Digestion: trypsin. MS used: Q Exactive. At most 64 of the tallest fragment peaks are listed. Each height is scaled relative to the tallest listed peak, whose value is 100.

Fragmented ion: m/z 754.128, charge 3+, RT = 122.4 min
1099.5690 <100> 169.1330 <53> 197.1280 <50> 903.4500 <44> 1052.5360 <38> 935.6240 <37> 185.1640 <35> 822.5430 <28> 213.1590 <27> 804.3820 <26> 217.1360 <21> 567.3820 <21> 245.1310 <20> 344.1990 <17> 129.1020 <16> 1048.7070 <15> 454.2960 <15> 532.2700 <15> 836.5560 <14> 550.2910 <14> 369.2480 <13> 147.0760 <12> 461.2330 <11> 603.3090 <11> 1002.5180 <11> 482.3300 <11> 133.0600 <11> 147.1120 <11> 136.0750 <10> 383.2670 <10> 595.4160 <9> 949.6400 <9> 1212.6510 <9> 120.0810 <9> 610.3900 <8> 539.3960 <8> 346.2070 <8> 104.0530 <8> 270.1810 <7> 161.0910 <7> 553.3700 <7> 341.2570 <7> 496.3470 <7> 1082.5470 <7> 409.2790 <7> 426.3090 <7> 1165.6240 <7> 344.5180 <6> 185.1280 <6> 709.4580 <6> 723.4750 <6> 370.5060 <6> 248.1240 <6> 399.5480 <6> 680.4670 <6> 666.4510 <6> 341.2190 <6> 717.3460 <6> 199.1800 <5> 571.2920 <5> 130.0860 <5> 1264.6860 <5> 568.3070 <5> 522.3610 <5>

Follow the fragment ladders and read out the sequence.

The precursor at m/z 754.128 with charge 3+ has a neutral mass of 2259.362 Da.

y series, read from the C-terminus, beginning at water plus a proton (19.018):
y1 147.1120: +128.0942 = K
y3 346.2070: +199.0950 = possibly A + Q
y4 461.2330: +115.0260 = D
y5 532.2700: +71.0370 = A
y6 603.3090: +71.0390 = A
y7 717.3460: +114.0370 = N
y8 804.3820: +87.0360 = S
y9 903.4500: +99.0680 = V
y10 1002.5180: +99.0680 = V
y11 1099.5690: +97.0510 = P
y12 1212.6510: +113.0820 = L/I
Last y ion to whole peptide (MH+): 1047.72 = a stretch that the mass alone does not identify

In the b series, reading runs from the N-terminus and begins at a proton (1.007):
b2 213.1590: +212.1517 = possibly L/I + V
b3 270.1810: +57.0220 = G
b4 369.2480: +99.0670 = V
b5 482.3300: +113.0820 = L/I
b6 595.4160: +113.0860 = L/I
b 709.4580: +114.0420 = perhaps N, or G + G
b 822.5430: +113.0850 = L/I
b 935.6240: +113.0810 = L/I
b 1048.7070: +113.0830 = L/I

From these steps alone: <gap 212.1517>GVLL<gap 114.0420>LLLLPVVSNAAD<gap 199.0950>K. L is written for L/I.

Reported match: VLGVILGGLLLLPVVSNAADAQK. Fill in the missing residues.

Gap 212.1517 -> VL (212.152)
Gap 114.0420 -> GG (114.043)
Gap 199.0950 -> AQ (199.096)
The peptide's calculated mass is 2259.357 Da.

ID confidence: confident, 99%
Fragment annotation: 129.1020 y1-H2O | 130.0860 y1-NH3 | 147.1120 y1 | 169.1330 PV-CO internal | 185.1640 a2 | 197.1280 PV internal | 213.1590 b2 | 270.1810 b3 | 341.2190 ILGG internal | 346.2070 y3 | 369.2480 b4 | 409.2790 LPVV internal | 461.2330 y4 | 482.3300 b5 | 532.2700 y5 | 550.2910 y11^2+ | 568.3070 PVVSNA internal | 595.4160 b6 | 603.3090 y6 | 709.4580 b8 | 717.3460 y7 | 804.3820 y8 | 822.5430 b9 | 903.4500 y9 | 935.6240 b10 | 1002.5180 y10 | 1048.7070 b11 | 1082.5470 y11-NH3 | 1099.5690 y11 | 1212.6510 y12